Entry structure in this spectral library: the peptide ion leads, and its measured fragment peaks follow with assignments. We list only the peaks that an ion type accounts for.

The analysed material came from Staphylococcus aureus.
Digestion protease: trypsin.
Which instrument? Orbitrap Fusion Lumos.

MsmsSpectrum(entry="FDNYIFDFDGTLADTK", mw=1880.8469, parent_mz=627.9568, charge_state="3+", mzs=[120.081, 129.102, 136.076, 147.113, 230.077, 235.109, 248.162, 263.104, 274.105, 363.190, 377.148, 393.140, 434.228, 512.219, 540.212, 547.314, 653.299, 687.376, 705.382, 802.396, 820.408, 967.482], intensities=[100, 8, 5, 9, 7, 20, 27, 44, 5, 7, 40, 11, 21, 16, 25, 29, 8, 12, 43, 11, 39, 9], ann=["imm F", "y_1-H2O+", "imm Y", "y_1+", "internal DN", "a_2+", "y_2+", "b_2+", "internal DGT", "y_3+", "b_3+", "internal DNY", "y_4+", "a_4+", "b_4+", "y_5+", "b_5+", "y_7-H2O+", "y_7+", "y_8-H2O+", "y_8+", "y_9+"])
Confidence in the match: 99%

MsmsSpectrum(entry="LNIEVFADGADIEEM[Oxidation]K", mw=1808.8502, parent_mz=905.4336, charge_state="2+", mzs=[200.139, 201.123, 211.107, 228.134, 229.117, 230.150, 243.134, 294.148, 324.192, 341.218, 342.204, 357.177, 359.118, 359.191, 405.181, 423.191, 442.265, 453.234, 456.245, 470.260, 488.234, 534.222, 552.233, 569.330, 601.318, 665.316, 716.347, 780.342, 787.376, 844.403, 851.376, 908.401, 959.428, 1023.425, 1030.465, 1094.460, 1177.533, 1223.524, 1241.528, 1276.599, 1340.599, 1405.644, 1469.639, 1518.720], intensities=[13, 3, 10, 100, 6, 4, 19, 12, 3, 19, 10, 22, 5, 4, 8, 9, 8, 11, 14, 20, 10, 5, 20, 8, 12, 17, 12, 13, 4, 30, 4, 35, 29, 27, 44, 37, 80, 6, 57, 34, 26, 22, 16, 7], ann=["a_2+", "internal EV-CO", "b_2-NH3+", "b_2+", "internal EV", "y_2-CH4SO+", "internal IE", "y_2+", "b_3-NH3+", "b_3+", "internal IEV", "internal NIE", "internal DGAD", "y_3-CH4SO+", "y_3-H2O+", "y_3+", "a_4+", "b_4-NH3+", "internal NIEV", "b_4+", "y_4-CH4SO+", "y_4-H2O+", "y_4+", "b_5+", "y_5-CH4SO+", "y_5+", "y_6-CH4SO+", "y_6+", "y_7-CH4SO+", "y_8-CH4SO+", "y_7+", "y_8+", "y_9-CH4SO+", "y_9+", "y_10-CH4SO+", "y_10+", "y_11-CH4SO+", "y_11-H2O+", "y_11+", "y_12-CH4SO+", "y_12+", "y_13-CH4SO+", "y_13+", "y_14-CH4SO+"])
Confidence in the match: 99%

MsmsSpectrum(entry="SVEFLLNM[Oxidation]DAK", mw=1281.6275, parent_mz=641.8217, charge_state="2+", mzs=[120.080, 129.102, 130.086, 147.112, 159.112, 187.107, 199.179, 218.149, 227.175, 228.134, 229.117, 233.164, 249.122, 259.107, 261.159, 277.117, 298.139, 316.149, 333.176, 341.217, 372.191, 376.188, 377.112, 390.202, 416.212, 435.223, 445.209, 448.148, 463.218, 480.211, 488.287, 490.195, 530.258, 577.228, 594.255, 707.339, 756.424, 820.421, 903.493, 967.490, 1032.533, 1078.519, 1096.532], intensities=[4, 2, 2, 5, 100, 55, 4, 8, 3, 2, 4, 4, 14, 3, 4, 12, 3, 33, 8, 3, 7, 3, 5, 5, 7, 3, 2, 2, 8, 13, 2, 6, 19, 8, 44, 72, 35, 44, 43, 45, 46, 7, 45], ann=["imm F", "y_1-H2O+", "y_1-NH3+", "y_1+", "a_2+", "b_2+", "internal LL-CO", "y_2+", "internal LL", "internal LN", "internal VE", "internal FL-CO", "internal EF-CO", "internal EF-H2O", "internal FL", "internal EF", "b_3-H2O+", "b_3+", "y_3+", "internal LLN", "internal EFL-H2O", "internal VEF", "internal NM[Oxidation]D", "internal EFL", "y_4-CH4SO+", "a_4+", "b_4-H2O+", "internal NM[Oxidation]DA", "b_4+", "y_4+", "internal FLLN", "internal LNM[Oxidation]D", "y_5-CH4SO+", "y_5-NH3+", "y_5+", "y_6+", "y_7-CH4SO+", "y_7+", "y_8-CH4SO+", "y_8+", "y_9-CH4SO+", "y_9-H2O+", "y_9+"])
Confidence in the match: 99%

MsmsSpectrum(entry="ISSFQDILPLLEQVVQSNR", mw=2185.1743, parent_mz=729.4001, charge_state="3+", mzs=[175.118, 183.149, 201.123, 211.144, 240.098, 243.134, 244.092, 258.108, 270.145, 289.161, 324.228, 342.203, 357.177, 371.193, 376.194, 391.162, 450.200, 453.270, 478.194, 487.228, 504.253, 563.288, 581.330, 586.296, 603.322, 660.300, 678.311, 680.396, 685.365, 702.391, 763.401, 773.384, 791.395, 812.437, 813.424, 830.449, 886.470, 904.479, 941.483, 942.470, 959.491, 1001.530, 1055.547, 1072.575, 1114.616, 1185.658, 1265.691, 1282.712, 1395.792], intensities=[5, 13, 4, 17, 7, 5, 3, 4, 3, 5, 11, 3, 7, 5, 23, 4, 4, 11, 5, 8, 44, 5, 12, 5, 100, 12, 26, 6, 3, 54, 5, 18, 39, 13, 15, 63, 13, 42, 7, 12, 74, 24, 8, 43, 26, 14, 5, 59, 4], ann=["y_1+", "internal LP-CO", "b_2+", "internal LP", "internal EQ-H2O", "internal LE", "internal QD", "internal EQ", "b_3-H2O+", "y_2+", "internal ILP", "internal DIL", "internal QDI", "internal LEQ", "y_3+", "internal FQD", "internal SSFQ", "internal PLLE", "internal SFQD", "y_4-NH3+", "y_4+", "b_5+", "internal PLLEQ", "y_5-NH3+", "y_5+", "b_6-H2O+", "b_6+", "internal PLLEQV", "y_6-NH3+", "y_6+", "a_7+", "b_7-H2O+", "b_7+", "y_7-H2O+", "y_7-NH3+", "y_7+", "b_8-H2O+", "b_8+", "y_8-H2O+", "y_8-NH3+", "y_8+", "b_9+", "y_9-NH3+", "y_9+", "b_10+", "y_10+", "y_11-NH3+", "y_11+", "y_12+"])
Confidence in the match: 99%